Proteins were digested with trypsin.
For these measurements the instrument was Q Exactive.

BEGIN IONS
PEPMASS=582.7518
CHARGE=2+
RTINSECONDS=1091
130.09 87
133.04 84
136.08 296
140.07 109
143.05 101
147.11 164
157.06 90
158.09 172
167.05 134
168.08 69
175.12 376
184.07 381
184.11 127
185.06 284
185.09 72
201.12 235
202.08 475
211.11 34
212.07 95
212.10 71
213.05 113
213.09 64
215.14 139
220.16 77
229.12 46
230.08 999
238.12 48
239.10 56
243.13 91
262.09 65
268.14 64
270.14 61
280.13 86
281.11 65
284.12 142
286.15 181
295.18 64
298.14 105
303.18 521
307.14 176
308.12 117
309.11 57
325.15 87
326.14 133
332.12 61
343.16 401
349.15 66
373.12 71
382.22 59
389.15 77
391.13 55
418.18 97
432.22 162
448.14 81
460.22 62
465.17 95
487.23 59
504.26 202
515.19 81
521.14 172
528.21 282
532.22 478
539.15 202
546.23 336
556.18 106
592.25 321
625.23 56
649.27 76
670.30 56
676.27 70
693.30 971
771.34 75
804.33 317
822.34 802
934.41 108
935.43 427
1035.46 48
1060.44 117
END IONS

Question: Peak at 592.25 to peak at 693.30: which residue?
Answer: The gap amounts to 101.05; the matching residue is threonine (T) at residue mass 101.05.

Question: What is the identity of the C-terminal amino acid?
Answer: Arginine, i.e. R.

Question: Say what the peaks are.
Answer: y1 +R = 175.12; y2 +Q = 303.18; y3 +E = 432.22; y4 +C[Carbamidomethyl] = 592.25; y5 +T = 693.30; y6 +E = 822.34; y7 +L = 935.43; b2 +ND = 230.08; b3 +L = 343.16; y1-NH3 = 158.09; y2-NH3 = 286.15; y5-NH3 = 676.27; y6-H2O = 804.33; b2-H2O = 212.07; b2-NH3 = 213.05; b3-H2O = 325.15; b3-NH3 = 326.14; a2 = 202.08; internal-DL-CO = 201.12; internal-LE-CO = 215.14; internal-DL = 229.12; internal-LE = 243.13; internal-TC[Carbamidomethyl] = 262.09; internal-ETC[Carbamidomethyl]-H2O = 373.12; internal-ETC[Carbamidomethyl] = 391.13; immonium C(cam) = 133.04

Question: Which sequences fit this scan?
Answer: NDLETC[Carbamidomethyl]EQR [99%]

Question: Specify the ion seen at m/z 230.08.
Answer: The ion b2 gives the peak at m/z 230.08; it corresponds to the first 2 residues (ND), charge 1+.

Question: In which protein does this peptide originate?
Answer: Complement C5 (C5, A0A9L0RMF3), residues 706 to 714.

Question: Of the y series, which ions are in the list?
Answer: y1, y2, y3, y4, y5, y6 and y7.

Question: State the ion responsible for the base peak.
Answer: The ion observed at m/z 230.08 is b2. It represents the first 2 residues (ND), charge 1+.